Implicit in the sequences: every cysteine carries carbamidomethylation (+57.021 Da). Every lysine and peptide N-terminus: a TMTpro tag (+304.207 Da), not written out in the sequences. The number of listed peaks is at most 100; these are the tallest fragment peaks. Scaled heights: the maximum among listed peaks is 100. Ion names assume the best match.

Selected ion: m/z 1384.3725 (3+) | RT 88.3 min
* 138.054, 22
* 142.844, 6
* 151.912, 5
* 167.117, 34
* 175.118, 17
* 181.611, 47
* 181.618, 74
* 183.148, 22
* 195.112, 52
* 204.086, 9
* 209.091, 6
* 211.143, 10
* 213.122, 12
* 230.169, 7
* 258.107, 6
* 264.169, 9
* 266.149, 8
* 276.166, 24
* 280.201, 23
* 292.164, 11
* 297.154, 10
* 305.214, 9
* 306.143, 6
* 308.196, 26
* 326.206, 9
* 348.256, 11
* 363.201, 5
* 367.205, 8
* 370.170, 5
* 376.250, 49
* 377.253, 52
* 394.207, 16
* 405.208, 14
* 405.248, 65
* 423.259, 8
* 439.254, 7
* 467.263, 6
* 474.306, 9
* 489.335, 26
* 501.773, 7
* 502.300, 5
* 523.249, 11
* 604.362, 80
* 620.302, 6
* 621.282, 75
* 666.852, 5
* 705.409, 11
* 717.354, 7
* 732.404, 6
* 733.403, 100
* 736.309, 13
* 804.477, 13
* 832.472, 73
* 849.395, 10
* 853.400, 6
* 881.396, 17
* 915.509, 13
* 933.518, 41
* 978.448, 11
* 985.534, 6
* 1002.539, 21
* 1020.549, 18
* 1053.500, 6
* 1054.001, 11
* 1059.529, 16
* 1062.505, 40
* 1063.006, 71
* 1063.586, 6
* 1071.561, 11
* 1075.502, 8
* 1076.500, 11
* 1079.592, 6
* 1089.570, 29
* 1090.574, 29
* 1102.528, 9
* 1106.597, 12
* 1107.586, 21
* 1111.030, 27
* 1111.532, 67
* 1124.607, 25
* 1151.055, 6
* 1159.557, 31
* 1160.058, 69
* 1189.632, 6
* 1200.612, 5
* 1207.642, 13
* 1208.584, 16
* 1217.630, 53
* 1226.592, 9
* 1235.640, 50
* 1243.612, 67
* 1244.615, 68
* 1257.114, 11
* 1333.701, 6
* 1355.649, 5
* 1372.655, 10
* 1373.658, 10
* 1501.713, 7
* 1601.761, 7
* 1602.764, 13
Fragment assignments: b4 at 733.403, b3 at 604.362, y5 at 621.282, b5 at 832.472, y19^2+i at 1063.006, y21^2+i at 1160.058, y11+i at 1244.615, y11 at 1243.612, y20^2+i at 1111.532, PPPL internal at 405.248, b9-18 at 1217.630, PP internal at 195.112, b9 at 1235.640, b1 at 376.250, b6 at 933.518, y19^2 at 1062.505, PP-28 internal at 167.117, y21^2 at 1159.557, b8-18+i at 1090.574, b8-18 at 1089.570, y20^2 at 1111.030, b2 at 489.335, PPL internal at 308.196, y2 at 276.166, PL-28 internal at 183.148, b8 at 1107.586, b7-18 at 1002.539, b7 at 1020.549, y1 at 175.118, PPAQ internal at 394.207, y9 at 1059.529, y3 at 405.208, a9 at 1207.642, a5 at 804.477, y6 at 736.309, b6-18 at 915.509, y14+i at 1602.764, PPAQE internal at 523.249, PPP internal at 292.164, a1 at 348.256, y19-17^2 at 1054.001, a4 at 705.409, PL internal at 211.143, PAQ internal at 297.154, y7 at 849.395, y12+i at 1373.658, y12 at 1372.655, y11-17 at 1226.592, y20-17^2 at 1102.528, whole tag at 305.214, PPA internal at 266.149, y14 at 1601.761, PILD internal at 439.254, PPPAQE internal at 620.302, y21-17^2 at 1151.055, y19-18^2 at 1053.500, QE internal at 258.107, a8 at 1079.592, PPPA internal at 363.201, PPPLP internal at 502.300
Rank 1: ALDEVTSSQPPPLPPPPPPAQETQEPSPILDSEETR
Conf.: confident
PTMs: only the fixed ones
Calculated monoisotopic mass: 4150.0919 Da
Protein match: Drebrin (DBN1, Q16643)
Location: 355-390
Protein's organism: Homo sapiens
Neutral mass: 4150.096 Da
Order not shown by the fragments: P10-P15, P18-E22, T23-Q24, P26-S27, P28-I29, S32-E33

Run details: Source species: Homo sapiens. The sample: strain: RPE1; material: cells; tmt mix: wild type and Cdh1 mutant, barasertib and untreated. The digest was prepared with trypsin. Spectra were acquired by HCD fragmentation; the instrument was Orbitrap Eclipse.